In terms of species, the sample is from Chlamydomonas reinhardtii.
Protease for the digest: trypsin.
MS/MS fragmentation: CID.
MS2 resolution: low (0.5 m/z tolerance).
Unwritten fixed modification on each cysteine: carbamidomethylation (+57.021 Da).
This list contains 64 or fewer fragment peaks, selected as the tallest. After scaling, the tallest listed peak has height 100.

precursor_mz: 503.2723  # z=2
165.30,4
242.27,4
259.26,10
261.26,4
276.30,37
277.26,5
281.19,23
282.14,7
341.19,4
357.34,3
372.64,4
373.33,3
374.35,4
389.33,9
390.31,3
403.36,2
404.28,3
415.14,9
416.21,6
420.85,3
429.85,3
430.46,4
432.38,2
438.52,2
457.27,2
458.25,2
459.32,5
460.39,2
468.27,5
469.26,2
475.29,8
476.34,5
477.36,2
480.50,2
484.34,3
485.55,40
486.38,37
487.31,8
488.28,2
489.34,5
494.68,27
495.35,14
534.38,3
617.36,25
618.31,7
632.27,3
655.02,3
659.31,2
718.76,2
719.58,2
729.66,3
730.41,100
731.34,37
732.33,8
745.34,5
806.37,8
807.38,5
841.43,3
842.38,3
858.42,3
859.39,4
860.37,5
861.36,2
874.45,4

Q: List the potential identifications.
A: FQLDQLNK, 99%

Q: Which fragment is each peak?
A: 730.41 (y6), 276.30 (b2), 731.34 (y6 iso1), 617.36 (y5), 259.26 (b2-NH3), 389.33 (b3), 618.31 (y5 iso1), 745.34 (b6), 374.35 (y3), 859.39 (b7), 261.26 (y2), 632.27 (b5), 858.42 (y7), 390.31 (b3 iso1)